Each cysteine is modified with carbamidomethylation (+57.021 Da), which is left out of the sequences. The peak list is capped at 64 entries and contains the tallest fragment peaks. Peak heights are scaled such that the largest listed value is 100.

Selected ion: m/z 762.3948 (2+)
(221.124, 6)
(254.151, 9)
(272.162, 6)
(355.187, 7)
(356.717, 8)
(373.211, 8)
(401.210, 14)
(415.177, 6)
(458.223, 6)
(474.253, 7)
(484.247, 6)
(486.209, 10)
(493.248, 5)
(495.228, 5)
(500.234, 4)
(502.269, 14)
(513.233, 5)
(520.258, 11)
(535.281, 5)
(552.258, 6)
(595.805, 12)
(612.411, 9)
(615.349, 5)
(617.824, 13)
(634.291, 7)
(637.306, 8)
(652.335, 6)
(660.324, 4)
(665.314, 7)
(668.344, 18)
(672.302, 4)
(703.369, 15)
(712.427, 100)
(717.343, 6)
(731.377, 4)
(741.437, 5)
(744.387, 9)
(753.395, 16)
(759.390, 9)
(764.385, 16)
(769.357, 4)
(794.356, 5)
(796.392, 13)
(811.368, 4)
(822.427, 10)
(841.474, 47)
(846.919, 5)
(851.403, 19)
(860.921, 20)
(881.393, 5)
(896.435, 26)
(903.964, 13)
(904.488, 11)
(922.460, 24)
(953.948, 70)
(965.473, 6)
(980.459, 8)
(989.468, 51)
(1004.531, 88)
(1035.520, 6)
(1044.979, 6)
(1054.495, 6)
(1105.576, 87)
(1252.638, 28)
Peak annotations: 712.427 (y5), 841.474 (y6), 1004.531 (y7), 1105.576 (y8), 1252.638 (y9), 272.162 (b3), 617.824 (y9-H2O++), 668.344 (y10-H2O++), 254.151 (b3-H2O), 401.210 (b4-H2O), 502.269 (b5-H2O), 665.314 (b6-H2O), 794.356 (b7-H2O), 753.395 (prec-H2O++), 513.233 (int. TFTY)
Top hit: GLTFTYEPK[Succinyl]VLR
Certainty: 40%
Next best: something else (60%)

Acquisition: The protease here was trypsin.